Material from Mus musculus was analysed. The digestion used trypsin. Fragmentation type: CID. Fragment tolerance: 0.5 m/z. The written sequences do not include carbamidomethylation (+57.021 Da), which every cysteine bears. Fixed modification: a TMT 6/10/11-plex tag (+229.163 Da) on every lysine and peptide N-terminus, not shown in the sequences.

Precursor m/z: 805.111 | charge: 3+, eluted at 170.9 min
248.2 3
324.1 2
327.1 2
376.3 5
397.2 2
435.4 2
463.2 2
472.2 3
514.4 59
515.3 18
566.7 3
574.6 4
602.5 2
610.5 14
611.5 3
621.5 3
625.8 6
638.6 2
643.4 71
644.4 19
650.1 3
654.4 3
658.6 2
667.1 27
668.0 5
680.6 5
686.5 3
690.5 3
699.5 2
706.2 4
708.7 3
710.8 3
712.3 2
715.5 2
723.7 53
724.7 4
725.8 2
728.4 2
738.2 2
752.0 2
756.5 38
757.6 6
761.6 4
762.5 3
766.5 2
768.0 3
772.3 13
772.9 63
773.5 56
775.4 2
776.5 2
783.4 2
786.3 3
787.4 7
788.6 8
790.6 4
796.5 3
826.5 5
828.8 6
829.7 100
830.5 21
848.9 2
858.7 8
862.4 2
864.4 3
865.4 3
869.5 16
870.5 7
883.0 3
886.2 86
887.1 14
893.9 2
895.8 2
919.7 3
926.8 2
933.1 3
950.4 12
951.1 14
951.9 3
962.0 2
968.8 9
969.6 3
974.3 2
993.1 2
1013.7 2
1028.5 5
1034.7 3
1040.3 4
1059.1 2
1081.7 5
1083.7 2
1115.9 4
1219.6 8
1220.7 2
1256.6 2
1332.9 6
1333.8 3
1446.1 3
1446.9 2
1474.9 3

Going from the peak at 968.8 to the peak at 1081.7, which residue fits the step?
The separation is 112.9, consistent with leucine or isoleucine (L/I) at residue mass 113.1.

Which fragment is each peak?
514.4 y4, 515.3 y4 iso1, 610.5 b9 2+, 643.4 y5, 644.4 y5 iso1, 667.1 b10 2+, 723.7 b11 2+, 756.5 y6, 757.6 y6 iso1, 772.9 b12 2+, 829.7 b13 2+, 869.5 y7, 870.5 y7 iso1, 886.2 b14 2+, 950.4 b15 2+, 968.8 y8, 969.6 y8 iso1, 1081.7 y9, 1219.6 b9, 1220.7 b9 iso1

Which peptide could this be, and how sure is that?
LFDENNDAAILVLLEPIER
Estimated confidence: very high

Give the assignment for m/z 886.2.
m/z 886.2: b14 2+, the first 14 residues (LFDENNDAAILVLL), charge 2+.

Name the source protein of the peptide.
Toll-like receptor 2 (Tlr2, Q9QUN7), residues 724 to 742.

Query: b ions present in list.
b9, b10, b11, b12, b13, b14 and b15.

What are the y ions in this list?
y4, y5, y6, y7, y8 and y9.